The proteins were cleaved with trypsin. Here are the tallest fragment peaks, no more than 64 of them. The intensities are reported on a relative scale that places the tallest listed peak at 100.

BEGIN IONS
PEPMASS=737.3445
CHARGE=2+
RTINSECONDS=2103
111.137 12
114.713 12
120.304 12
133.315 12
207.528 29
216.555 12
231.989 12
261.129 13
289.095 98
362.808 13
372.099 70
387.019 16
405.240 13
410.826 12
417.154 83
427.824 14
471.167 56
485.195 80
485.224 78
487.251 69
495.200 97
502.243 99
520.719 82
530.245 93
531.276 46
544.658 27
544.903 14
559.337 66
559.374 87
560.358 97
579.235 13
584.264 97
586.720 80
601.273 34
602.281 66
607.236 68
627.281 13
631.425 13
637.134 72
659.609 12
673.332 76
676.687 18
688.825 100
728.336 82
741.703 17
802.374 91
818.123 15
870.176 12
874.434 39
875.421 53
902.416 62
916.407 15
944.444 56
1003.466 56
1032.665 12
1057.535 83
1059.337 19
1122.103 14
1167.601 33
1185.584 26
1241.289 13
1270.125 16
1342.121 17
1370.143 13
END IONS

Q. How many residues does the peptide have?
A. It has 12 residues.

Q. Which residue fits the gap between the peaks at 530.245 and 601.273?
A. The spacing of 71.028 matches alanine (A), whose residue mass is 71.037.

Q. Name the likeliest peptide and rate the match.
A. C[+57.0215]QQLAAY[+79.9663]GILEK (99%)

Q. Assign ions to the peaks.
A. 502.243 (a4); 289.095 (b2); 530.245 (b4); 802.374 (y6); 417.154 (b3); 1057.535 (y9); 728.336 (prec-H2O(2+)); 559.337 (y5); 944.444 (y8); 601.273 (b5); 1185.584 (y10)